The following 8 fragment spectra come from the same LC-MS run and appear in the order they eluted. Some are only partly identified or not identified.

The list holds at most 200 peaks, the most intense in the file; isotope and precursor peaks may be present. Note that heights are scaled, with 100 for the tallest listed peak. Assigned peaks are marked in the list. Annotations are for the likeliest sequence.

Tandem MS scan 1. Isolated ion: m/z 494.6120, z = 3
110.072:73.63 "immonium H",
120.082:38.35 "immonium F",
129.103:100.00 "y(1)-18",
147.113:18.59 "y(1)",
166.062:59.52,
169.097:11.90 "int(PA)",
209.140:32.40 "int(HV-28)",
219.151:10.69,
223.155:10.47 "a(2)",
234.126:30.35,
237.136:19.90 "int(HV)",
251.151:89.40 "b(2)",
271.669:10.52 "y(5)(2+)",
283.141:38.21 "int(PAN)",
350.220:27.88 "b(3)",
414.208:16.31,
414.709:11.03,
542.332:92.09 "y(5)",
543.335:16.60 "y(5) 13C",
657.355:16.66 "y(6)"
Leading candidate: IHVFAEKDPANIK
Assignment confidence: fairly confident
Runners-up: none
Theoretical neutral mass: 1480.8038 Da
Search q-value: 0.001
Residues whose order the peaks leave open: I1-H2, F4-K7, P9-I12

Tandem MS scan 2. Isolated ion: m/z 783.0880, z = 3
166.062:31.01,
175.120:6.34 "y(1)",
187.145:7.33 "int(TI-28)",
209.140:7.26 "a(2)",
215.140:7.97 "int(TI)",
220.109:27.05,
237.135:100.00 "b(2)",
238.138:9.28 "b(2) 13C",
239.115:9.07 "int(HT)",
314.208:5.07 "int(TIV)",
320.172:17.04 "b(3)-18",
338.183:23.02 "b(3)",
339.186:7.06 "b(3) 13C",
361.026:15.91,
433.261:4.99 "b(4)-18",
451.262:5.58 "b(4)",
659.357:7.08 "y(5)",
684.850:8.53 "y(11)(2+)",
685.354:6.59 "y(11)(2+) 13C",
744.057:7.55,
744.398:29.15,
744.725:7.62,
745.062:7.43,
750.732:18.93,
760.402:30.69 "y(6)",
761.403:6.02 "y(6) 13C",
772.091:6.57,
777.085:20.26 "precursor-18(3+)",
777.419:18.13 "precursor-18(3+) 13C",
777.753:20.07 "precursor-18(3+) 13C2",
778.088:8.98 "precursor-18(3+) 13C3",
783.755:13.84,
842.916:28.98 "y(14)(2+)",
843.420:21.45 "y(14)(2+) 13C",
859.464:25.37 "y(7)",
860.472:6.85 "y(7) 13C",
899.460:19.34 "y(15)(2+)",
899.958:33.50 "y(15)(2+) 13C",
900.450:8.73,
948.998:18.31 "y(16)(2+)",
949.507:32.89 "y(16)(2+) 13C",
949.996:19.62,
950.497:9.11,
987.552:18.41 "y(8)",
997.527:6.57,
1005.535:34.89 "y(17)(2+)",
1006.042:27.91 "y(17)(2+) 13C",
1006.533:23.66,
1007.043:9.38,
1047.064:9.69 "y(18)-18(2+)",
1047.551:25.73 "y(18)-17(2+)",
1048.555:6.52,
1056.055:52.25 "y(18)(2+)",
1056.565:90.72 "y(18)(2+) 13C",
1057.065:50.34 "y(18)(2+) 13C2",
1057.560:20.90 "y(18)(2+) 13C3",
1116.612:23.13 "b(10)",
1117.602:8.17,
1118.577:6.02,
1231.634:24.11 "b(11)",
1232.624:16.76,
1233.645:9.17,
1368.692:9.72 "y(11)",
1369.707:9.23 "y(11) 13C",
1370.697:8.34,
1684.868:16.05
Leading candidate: VHTIVISTQHDEKVTNEQIR
Assignment confidence: confident
Runners-up: none
Theoretical neutral mass: 2346.2292 Da
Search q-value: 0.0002
Residues whose order the peaks leave open: V1-H2, S7-Q9, N16-I19

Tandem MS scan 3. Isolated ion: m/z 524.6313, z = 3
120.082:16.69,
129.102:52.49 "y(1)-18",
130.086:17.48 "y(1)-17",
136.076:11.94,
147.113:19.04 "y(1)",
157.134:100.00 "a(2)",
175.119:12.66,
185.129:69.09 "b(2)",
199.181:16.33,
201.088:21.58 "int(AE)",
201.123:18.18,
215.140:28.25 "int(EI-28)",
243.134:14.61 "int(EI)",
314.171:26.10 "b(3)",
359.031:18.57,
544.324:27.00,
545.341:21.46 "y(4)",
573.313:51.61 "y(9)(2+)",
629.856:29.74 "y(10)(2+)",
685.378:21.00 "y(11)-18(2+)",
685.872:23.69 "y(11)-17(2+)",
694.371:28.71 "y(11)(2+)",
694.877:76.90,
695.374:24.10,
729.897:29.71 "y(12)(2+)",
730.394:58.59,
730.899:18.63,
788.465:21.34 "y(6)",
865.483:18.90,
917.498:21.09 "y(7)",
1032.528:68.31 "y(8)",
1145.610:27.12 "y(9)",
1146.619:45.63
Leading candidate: LAEILDEKDRLEK
Assignment confidence: confident
Runners-up: none
Theoretical neutral mass: 1570.8566 Da
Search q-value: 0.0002
Residues whose order the peaks leave open: K8-D9, R10-E12

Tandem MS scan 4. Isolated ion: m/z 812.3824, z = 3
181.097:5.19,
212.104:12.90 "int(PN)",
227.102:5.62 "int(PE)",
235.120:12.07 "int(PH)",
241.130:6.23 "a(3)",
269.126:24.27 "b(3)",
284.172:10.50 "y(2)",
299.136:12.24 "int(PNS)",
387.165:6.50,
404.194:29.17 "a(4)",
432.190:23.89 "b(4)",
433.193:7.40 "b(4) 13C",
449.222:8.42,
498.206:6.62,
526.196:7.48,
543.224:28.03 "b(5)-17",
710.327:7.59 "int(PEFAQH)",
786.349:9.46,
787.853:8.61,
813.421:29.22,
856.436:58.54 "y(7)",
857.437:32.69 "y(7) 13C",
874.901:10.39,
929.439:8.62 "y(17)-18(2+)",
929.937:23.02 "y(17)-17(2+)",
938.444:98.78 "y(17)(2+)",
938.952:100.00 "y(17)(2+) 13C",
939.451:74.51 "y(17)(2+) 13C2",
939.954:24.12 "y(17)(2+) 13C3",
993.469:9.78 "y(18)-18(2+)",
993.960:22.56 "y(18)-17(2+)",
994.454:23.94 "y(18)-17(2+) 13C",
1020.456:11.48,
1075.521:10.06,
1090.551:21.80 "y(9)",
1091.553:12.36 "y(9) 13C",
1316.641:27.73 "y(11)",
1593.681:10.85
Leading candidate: GPNYQPNSFGGPEPHPEFAQHK
Assignment confidence: fairly confident
Runners-up: none
Theoretical neutral mass: 2434.1091 Da
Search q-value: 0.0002
Residues whose order the peaks leave open: G1-N3, P6-G11, P12-E13, P14-H15, P16-Q20, H21-K22

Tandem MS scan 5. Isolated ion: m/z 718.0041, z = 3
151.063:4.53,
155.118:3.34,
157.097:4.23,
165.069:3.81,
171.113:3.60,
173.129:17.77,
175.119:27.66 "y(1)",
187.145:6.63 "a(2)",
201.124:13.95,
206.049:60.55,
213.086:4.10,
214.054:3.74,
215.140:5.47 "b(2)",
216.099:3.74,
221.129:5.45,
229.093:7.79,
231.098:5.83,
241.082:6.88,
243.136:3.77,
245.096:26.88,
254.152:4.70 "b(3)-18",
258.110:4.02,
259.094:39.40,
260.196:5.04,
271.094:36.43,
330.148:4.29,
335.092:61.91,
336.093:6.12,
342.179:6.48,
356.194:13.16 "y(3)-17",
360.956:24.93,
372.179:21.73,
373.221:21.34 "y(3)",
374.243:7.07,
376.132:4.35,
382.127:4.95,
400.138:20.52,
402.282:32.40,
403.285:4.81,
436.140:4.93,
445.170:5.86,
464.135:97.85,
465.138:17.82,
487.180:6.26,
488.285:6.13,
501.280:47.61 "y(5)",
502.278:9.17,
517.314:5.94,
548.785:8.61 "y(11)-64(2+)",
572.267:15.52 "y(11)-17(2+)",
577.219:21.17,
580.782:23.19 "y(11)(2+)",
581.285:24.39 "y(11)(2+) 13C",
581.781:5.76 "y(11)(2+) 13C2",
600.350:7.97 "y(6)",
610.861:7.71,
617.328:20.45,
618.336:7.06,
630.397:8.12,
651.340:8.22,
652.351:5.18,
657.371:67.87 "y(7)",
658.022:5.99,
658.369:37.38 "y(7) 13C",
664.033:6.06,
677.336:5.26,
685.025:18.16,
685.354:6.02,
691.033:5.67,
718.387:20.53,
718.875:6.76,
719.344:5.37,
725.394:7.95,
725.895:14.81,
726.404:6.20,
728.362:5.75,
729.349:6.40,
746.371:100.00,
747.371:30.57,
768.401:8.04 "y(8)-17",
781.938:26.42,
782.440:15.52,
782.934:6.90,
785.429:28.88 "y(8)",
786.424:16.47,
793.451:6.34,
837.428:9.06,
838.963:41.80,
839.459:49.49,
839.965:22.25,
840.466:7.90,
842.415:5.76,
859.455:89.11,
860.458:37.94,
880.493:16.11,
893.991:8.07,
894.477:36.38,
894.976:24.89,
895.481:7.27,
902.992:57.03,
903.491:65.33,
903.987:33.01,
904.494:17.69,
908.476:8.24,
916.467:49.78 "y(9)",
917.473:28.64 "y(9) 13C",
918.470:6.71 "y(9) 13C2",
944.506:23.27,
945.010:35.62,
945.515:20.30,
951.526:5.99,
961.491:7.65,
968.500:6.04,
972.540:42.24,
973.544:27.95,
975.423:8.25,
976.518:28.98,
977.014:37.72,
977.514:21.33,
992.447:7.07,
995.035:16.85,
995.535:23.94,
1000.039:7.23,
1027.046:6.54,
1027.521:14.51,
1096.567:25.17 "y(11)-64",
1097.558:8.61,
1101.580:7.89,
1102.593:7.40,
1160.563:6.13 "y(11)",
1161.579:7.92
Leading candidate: ITGGNDTEGFPM[Oxidation]MQGVGAPTR
Assignment confidence: fairly confident
Runners-up: none
Theoretical neutral mass: 2150.9725 Da
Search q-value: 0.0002
Residues whose order the peaks leave open: I1-T2, G3-F10, P11-M12, G17-A18, P19-T20

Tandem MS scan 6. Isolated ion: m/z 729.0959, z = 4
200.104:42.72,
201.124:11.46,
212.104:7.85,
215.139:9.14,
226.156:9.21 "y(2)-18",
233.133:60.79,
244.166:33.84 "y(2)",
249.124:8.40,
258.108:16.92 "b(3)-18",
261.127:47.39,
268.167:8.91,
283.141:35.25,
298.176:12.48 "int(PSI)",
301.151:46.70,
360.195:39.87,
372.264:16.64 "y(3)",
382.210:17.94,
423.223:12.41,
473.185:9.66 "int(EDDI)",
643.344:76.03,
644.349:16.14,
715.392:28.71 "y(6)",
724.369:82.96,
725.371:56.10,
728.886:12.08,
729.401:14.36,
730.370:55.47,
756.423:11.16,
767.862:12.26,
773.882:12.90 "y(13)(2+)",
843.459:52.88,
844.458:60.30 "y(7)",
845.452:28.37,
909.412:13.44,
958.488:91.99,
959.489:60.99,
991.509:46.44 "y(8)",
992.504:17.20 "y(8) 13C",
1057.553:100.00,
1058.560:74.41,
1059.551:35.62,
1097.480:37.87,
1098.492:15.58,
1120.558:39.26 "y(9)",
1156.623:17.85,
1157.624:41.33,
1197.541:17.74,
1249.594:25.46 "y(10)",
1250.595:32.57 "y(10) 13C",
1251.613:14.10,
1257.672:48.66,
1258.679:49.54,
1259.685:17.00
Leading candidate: STSSSTLDSKEDEPSIEEFEDDIKPK
Assignment confidence: fairly confident
Runners-up: none
Theoretical neutral mass: 2912.3299 Da
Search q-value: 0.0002
Residues whose order the peaks leave open: S1-E13, P14-I16, D21-I23, P25-K26
Probably co-isolated: AQTVVDSLPEELR (2+, m/z 728.89): b(2) 200.104, b(3) 301.151, y(5) 643.344, y(6) 756.423, y(7) 843.459, y(8) 958.488, y(9) 1057.553, y(10) 1156.623, y(11) 1257.672

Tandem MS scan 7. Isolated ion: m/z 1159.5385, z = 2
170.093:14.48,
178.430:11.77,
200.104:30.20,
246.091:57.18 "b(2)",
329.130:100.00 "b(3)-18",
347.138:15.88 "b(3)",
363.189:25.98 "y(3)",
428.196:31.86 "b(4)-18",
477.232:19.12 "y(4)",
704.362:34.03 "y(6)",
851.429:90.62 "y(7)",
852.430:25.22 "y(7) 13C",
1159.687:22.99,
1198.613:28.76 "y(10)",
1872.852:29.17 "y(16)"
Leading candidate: NMTVTQDDNTSFIFNLNSEK
Assignment confidence: fairly confident
Runners-up: none
Theoretical neutral mass: 2317.0532 Da
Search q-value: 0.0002
Residues whose order the peaks leave open: N1-M2, T5-T10, S11-I13, N15-L16, S18-K20

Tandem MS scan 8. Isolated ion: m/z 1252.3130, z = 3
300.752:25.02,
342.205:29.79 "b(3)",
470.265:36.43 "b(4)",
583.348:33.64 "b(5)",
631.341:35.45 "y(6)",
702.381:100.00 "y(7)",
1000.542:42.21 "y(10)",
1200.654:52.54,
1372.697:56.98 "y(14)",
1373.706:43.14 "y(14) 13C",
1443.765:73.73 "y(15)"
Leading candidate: DLLQLQAQSAAVESTGQATAEAQATAEAANIAAEANVK
Assignment confidence: tentative
Runners-up: none

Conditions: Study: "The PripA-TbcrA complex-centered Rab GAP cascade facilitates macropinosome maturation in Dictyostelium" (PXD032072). Material from Dictyostelium discoideum was analysed. The protein sample was treated with trypsin for digestion. Acquisition details: instrument Q Exactive, fragmentation HCD.